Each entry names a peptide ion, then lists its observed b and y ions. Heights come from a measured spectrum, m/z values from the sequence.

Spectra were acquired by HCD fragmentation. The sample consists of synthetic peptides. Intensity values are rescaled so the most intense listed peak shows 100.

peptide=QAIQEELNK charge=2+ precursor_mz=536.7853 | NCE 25
147.113 [25%] y_1;
200.103 [32%] b_2;
261.156 [31%] y_2;
313.187 [36%] b_3;
374.240 [25%] y_3;
380.695 [42%] y_6^2+;
437.237 [38%] y_7^2+;
441.246 [3%] b_4;
503.282 [38%] y_4;
632.325 [91%] y_5;
760.384 [100%] y_6;
873.468 [71%] y_7;
944.505 [17%] y_8

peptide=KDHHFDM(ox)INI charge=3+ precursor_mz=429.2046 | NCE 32
132.102 [40%] y_1;
244.129 [10%] b_2;
246.145 [8%] y_2;
259.627 [1%] b_4^2+;
333.161 [3%] b_5^2+;
381.188 [15%] b_3;
390.675 [62%] b_6^2+;
464.193 [100%] b_7^2+;
518.247 [5%] b_4;
520.735 [16%] b_8^2+;
577.756 [4%] b_9^2+;
579.256 [2%] y_9^2+;
665.315 [4%] b_5;
780.342 [7%] b_6;
927.378 [6%] b_7;
1040.462 [1%] b_8

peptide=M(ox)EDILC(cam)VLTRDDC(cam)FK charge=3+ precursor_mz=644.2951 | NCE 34
147.113 [29%] y_1;
277.085 [25%] b_2;
294.181 [23%] y_2;
392.112 [39%] b_3;
454.212 [29%] y_3;
471.211 [6%] y_7^2+;
505.196 [7%] b_4;
527.753 [17%] y_8^2+;
569.239 [17%] y_4;
577.287 [21%] y_9^2+;
618.280 [1%] b_5;
657.302 [87%] y_10^2+;
684.266 [5%] y_5;
713.844 [100%] y_11^2+;
770.387 [39%] y_12^2+;
827.900 [57%] y_13^2+;
840.367 [5%] y_6;
892.421 [18%] y_14^2+;
941.415 [18%] y_7;
1054.499 [25%] y_8;
1153.567 [16%] y_9;
1313.598 [17%] y_10;
1362.639 [1%] b_11;
1426.682 [4%] y_11

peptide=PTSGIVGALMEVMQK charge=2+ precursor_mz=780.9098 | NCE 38
147.113 [50%] y_1;
199.108 [73%] b_2;
275.171 [32%] y_2;
286.140 [27%] b_3;
343.161 [100%] b_4;
406.212 [72%] y_3;
456.245 [64%] b_5;
505.280 [55%] y_4;
555.314 [23%] b_6;
634.323 [35%] y_5;
765.363 [40%] y_6;
796.456 [24%] b_9;
878.447 [24%] y_7;
1006.506 [64%] y_9;
1105.574 [40%] y_10

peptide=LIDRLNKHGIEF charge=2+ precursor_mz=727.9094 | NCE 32
166.086 [7%] y_1;
227.175 [4%] b_2;
295.129 [8%] y_2;
465.234 [3%] y_4;
495.796 [14%] b_8^2+;
498.303 [9%] b_4;
524.307 [59%] b_9^2+;
557.312 [15%] y_9^2+;
580.849 [100%] b_10^2+;
602.293 [32%] y_5;
611.388 [7%] b_5;
614.825 [5%] y_10^2+;
645.370 [93%] b_11^2+;
671.367 [3%] y_11^2+;
725.430 [18%] b_6;
730.388 [5%] y_6;
844.431 [3%] y_7;
853.525 [58%] b_7;
990.584 [23%] b_8;
1047.606 [5%] b_9;
1228.643 [4%] y_10

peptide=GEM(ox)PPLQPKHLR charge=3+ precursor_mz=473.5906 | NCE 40
175.119 [100%] y_1;
187.071 [46%] b_2;
213.135 [5%] y_3^2+;
288.203 [9%] y_2;
325.708 [8%] y_5^2+;
334.107 [6%] b_3;
425.262 [26%] y_3;
494.806 [28%] y_8^2+;
543.333 [49%] y_9^2+;
650.410 [86%] y_5;
778.468 [17%] y_6;
891.552 [17%] y_7;
988.605 [29%] y_8

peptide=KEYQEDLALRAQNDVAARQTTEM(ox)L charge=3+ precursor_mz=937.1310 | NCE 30
132.102 [23%] y_1;
258.145 [41%] b_2;
279.137 [37%] y_2;
421.208 [45%] b_3;
793.336 [56%] b_6;
837.908 [69%] b_14^2+;
860.426 [42%] y_15^2+;
887.442 [54%] b_15^2+;
1009.028 [81%] y_18^2+;
1036.530 [45%] b_18^2+;
1066.542 [53%] y_19^2+;
1131.063 [98%] y_20^2+;
1135.578 [40%] y_10;
1195.092 [68%] y_21^2+;
1276.624 [100%] y_22^2+;
1341.145 [90%] y_23^2+

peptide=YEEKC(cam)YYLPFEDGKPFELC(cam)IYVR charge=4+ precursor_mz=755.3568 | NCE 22
175.119 [1%] y_1;
293.113 [2%] b_2;
355.686 [1%] y_5^2+;
412.228 [1%] y_6^2+;
422.156 [1%] b_3;
437.176 [1%] b_6^2+;
437.251 [2%] y_3;
518.708 [12%] b_7^2+;
550.335 [2%] y_4;
575.250 [15%] b_8^2+;
598.810 [1%] y_9^2+;
623.776 [3%] b_9^2+;
623.978 [100%] y_15^3+;
661.673 [9%] y_16^3+;
691.368 [5%] y_11^2+;
697.310 [2%] b_10^2+;
710.365 [3%] y_5;
748.882 [9%] y_12^2+;
761.832 [2%] b_11^2+;
813.403 [12%] y_13^2+;
873.345 [3%] b_6;
886.937 [10%] y_14^2+;
909.438 [1%] y_21^3+;
935.464 [67%] y_15^2+;
952.492 [1%] y_7;
992.006 [3%] y_16^2+;
1036.408 [14%] b_7;
1098.485 [1%] b_17^2+;
1149.492 [24%] b_8;
1196.613 [2%] y_9

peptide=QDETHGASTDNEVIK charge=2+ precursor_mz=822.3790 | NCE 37
147.113 [100%] y_1;
244.093 [53%] b_2;
260.197 [78%] y_2;
359.265 [17%] y_3;
373.135 [17%] b_3;
488.308 [5%] y_4;
521.707 [6%] b_10^2+;
578.729 [9%] b_11^2+;
585.791 [20%] y_11^2+;
602.351 [28%] y_5;
611.242 [16%] b_5;
668.263 [6%] b_6;
739.301 [25%] b_7;
905.457 [16%] y_8;
976.495 [18%] y_9;
1033.516 [67%] y_10;
1042.407 [25%] b_10;
1156.450 [17%] b_11;
1170.575 [30%] y_11;
1285.493 [26%] b_12

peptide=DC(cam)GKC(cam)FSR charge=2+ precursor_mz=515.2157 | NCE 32
175.119 [71%] y_1;
262.151 [17%] y_2;
276.065 [13%] b_2;
349.176 [7%] y_5^2+;
377.687 [11%] y_6^2+;
409.219 [18%] y_3;
457.702 [100%] y_7^2+;
569.250 [70%] y_4;
697.345 [16%] y_5;
754.366 [87%] y_6

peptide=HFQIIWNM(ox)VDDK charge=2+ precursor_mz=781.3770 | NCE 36
147.113 [18%] y_1;
262.140 [35%] y_2;
285.135 [100%] b_2;
377.167 [26%] y_3;
413.193 [30%] b_3;
476.235 [13%] y_4;
526.277 [39%] b_4;
543.763 [3%] b_8^2+;
623.271 [7%] y_5;
639.361 [28%] b_5;
737.313 [13%] y_6;
825.441 [7%] b_6;
923.393 [12%] y_7;
939.484 [9%] b_7;
1036.477 [6%] y_8;
1149.561 [4%] y_9;
1277.620 [1%] y_10;
1424.688 [1%] y_11

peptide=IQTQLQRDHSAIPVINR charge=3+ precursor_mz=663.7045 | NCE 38
175.119 [59%] y_1;
242.150 [25%] b_2;
289.162 [6%] y_2;
299.687 [7%] y_5^2+;
343.198 [6%] b_3;
402.246 [8%] y_3;
471.256 [6%] b_4;
501.314 [8%] y_4;
560.797 [6%] b_9^2+;
561.307 [3%] y_10^2+;
598.367 [100%] y_5;
604.313 [11%] b_10^2+;
639.357 [6%] y_11^2+;
639.831 [8%] b_11^2+;
703.387 [9%] y_12^2+;
759.929 [15%] y_13^2+;
782.488 [14%] y_7;
823.958 [13%] y_14^2+;
869.520 [20%] y_8;
874.482 [54%] y_15^2+;
938.511 [12%] y_16^2+;
983.527 [7%] b_8;
1006.579 [11%] y_9;
1121.606 [6%] y_10;
1278.655 [2%] b_11